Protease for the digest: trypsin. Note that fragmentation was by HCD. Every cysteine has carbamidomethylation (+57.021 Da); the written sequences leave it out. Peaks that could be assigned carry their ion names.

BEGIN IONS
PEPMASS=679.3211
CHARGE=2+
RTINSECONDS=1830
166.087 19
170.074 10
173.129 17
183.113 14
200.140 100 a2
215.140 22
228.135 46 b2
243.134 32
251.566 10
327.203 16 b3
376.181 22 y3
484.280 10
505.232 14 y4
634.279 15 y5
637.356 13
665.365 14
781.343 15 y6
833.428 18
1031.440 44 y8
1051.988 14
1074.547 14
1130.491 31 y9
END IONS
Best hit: NLVSYFEENDK
Reliability: 0.99
Modified residues: none | Elemental formula: C60H88N14O22 | Monoisotopic mass: 1356.6198 Da | Precursor error: +5.8 ppm | Stretches of unproven order: N1-L2, S4-Y5, N9-K11